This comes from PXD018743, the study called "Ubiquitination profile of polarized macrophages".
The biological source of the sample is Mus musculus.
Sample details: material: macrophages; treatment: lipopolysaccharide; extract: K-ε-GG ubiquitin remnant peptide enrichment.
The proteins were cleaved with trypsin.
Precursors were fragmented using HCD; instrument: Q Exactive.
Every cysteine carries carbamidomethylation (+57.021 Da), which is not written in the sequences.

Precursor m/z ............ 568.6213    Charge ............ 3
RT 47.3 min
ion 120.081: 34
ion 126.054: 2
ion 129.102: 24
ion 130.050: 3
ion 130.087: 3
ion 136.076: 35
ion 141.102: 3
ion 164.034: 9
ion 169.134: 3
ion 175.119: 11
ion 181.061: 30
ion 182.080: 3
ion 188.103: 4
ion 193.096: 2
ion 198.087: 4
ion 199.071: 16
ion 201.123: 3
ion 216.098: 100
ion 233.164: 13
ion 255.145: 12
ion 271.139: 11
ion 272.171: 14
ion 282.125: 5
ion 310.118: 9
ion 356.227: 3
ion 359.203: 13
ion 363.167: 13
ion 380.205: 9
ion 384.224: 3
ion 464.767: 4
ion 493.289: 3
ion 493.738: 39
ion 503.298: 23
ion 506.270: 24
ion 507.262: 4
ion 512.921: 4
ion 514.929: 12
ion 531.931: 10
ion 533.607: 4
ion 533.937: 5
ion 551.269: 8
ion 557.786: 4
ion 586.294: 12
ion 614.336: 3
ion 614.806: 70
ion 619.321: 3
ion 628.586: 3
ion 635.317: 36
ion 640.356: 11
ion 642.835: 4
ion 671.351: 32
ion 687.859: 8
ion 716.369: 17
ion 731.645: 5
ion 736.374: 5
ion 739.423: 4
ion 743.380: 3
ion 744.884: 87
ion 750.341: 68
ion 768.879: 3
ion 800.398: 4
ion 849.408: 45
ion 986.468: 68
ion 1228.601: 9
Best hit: SQFLK[+114.0429]HVDEFSPR, 0.99
Modifications: a diglycine remnant of ubiquitin on K5
Mass error: -0.4 ppm
Cleavages seen: 11 of 12
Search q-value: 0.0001
Organism: Mus musculus
Measured neutral mass: 1702.842 Da
Residues the ladder does not order: S1-Q2
Labelled peaks: Imm-F = 120.081 | y1 = 175.119 | a2 = 188.103 | b2-18 = 198.087 | b2-17 = 199.071 | b2 = 216.098 | y2-17 = 255.145 | y2 = 272.171 | internal LK[+114.0429] = 356.227 | y3 = 359.203 | b3 = 363.167 | internal K[+114.0429]H = 380.205 | internal LK[+114.0429]H = 493.289 | y8^2 = 493.738 | internal FLK[+114.0429] = 503.298 | y4 = 506.270 | y9^2 = 614.806 | y5 = 635.317 | internal FLK[+114.0429]H = 640.356 | y10^2 = 671.351 | y11-17^2 = 736.374 | y11^2 = 744.884 | y6 = 750.341 | y12-17^2 = 800.398 | y7 = 849.408 | y8 = 986.468 | y9 = 1228.601